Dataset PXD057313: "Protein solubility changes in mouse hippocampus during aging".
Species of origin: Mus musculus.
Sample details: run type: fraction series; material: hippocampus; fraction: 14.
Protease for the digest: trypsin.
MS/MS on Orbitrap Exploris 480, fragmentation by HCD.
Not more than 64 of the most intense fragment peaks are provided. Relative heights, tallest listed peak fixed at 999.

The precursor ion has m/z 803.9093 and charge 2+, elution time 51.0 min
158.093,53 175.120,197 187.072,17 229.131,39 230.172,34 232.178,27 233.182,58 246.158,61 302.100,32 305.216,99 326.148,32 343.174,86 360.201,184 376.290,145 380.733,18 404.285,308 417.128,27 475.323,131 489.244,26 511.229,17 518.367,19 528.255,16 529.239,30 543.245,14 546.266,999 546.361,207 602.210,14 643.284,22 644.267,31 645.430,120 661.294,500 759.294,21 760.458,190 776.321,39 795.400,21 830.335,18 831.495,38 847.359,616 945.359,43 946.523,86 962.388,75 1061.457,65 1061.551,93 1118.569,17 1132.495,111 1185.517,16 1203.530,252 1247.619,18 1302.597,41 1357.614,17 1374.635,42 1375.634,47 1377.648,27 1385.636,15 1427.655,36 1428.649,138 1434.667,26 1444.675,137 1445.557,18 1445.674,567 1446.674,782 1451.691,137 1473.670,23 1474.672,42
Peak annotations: 175.12 y1 +R; 246.16 y2 +A; 360.20 y3 +N; 489.24 y4 +E; 546.27 y5 +G; 661.29 y6 +D; 776.32 y7 +D; 847.36 y8 +A; 962.39 y9 +D; 1061.46 y10 +V; 1132.50 y11 +A; 1203.53 y12 +A; 404.29 b1 +[+304.2071]-V; 475.32 b2 +A; 546.36 b3 +A; 645.43 b4 +V; 760.46 b5 +D; 831.50 b6 +A; 946.52 b7 +D; 1061.55 b8 +D; 1118.57 b9 +G; 1247.62 b10 +E; 158.09 y1-NH3; 229.13 y2-NH3; 343.17 y3-NH3; 528.26 y5-H2O; 529.24 y5-NH3; 643.28 y6-H2O; 644.27 y6-NH3; 759.29 y7-NH3; 830.34 y8-NH3; 945.36 y9-NH3; 1185.52 y12-H2O; 376.29 a1; 518.37 a3; 795.40 precursor-NH3++; 187.07 internal DA; 302.10 internal DAD; 417.13 internal DADD; 305.22 whole tag
Proposed sequence: [+304.2071]-VAAVDADDGENAR
ID confidence: very high, 99%
PTMs: a TMTpro tag on the N-terminus
Formula: C59[13C]7H108N18[15N]2O26
Precursor error: +7.5 ppm
Bond coverage: 12 of 12
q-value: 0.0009
Protein match: MKIAA1400 protein (Pcdh10, Q80TE2)
Precursor neutral mass: 1605.804 Da